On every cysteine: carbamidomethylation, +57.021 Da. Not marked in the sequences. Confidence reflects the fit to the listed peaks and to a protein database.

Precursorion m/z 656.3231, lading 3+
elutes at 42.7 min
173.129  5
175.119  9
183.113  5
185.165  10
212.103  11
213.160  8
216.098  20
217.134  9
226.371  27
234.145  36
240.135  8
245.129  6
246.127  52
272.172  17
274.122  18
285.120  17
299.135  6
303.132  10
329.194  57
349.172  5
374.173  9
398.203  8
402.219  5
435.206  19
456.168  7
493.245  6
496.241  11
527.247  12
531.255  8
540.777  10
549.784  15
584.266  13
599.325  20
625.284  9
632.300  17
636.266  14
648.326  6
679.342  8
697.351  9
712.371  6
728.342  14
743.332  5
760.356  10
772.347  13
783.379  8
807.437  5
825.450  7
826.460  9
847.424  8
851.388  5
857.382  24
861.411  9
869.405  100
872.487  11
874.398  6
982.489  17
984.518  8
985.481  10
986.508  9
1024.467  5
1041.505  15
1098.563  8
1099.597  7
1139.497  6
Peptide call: CIKPNDEKLPFEFDSK - 0.99
Modified residues: only the fixed ones; Chemical formula: C88H135N21O28S; Mass error: -1.6 ppm; Intensity explained: 54%; Bonds covered: 11 of 15; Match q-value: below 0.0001; Taxon: Homo sapiens; Residues whose order the peaks leave open: C1-I2, P4-D6, S15-K16
Peaks accounted for:
* 212.10 = int(PN)
* 217.13 = int(PF-28)
* 234.15 = y_2
* 245.13 = int(PF)
* 246.13 = a_2
* 274.12 = b_2
* 349.17 = y_3
* 374.17 = int(PFE)
* 402.22 = b_3
* 435.21 = y_7(2+)
* 493.25 = b_8(2+)
* 496.24 = y_4
* 540.78 = b_9-18(2+)
* 549.78 = b_9(2+)
* 584.27 = int(PNDEK)
* 625.28 = y_5
* 636.27 = int(PFEFD)
* 697.35 = int(PNDEKL)
* 728.34 = b_6
* 772.35 = y_6
* 783.38 = y_13(2+)
* 847.42 = y_14(2+)
* 851.39 = y_7-18
* 857.38 = b_7
* 869.41 = y_7
* 982.49 = y_8
* 985.48 = b_8
* 1098.56 = b_9
Likely interfering peptide: SQSLPNSLDYTQTSDPGR/3 at m/z 655.98, with y_1 175.12, b_2 216.10, b_3 303.13, y_3 329.19, y_5 531.26, y_6 632.30, y_7 760.36, y_8 861.41, y_9 1024.47, y_10 1139.50

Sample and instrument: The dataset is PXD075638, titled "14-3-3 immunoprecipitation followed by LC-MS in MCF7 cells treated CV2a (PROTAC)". The sample under study is from Homo sapiens. Experimental condition: strain: MCF7; material: cells; extract: pan-14-3-3 immunoprecipitation. The proteins underwent trypsin digestion. For these measurements the instrument was Orbitrap Exploris 480 and fragmentation was done by HCD.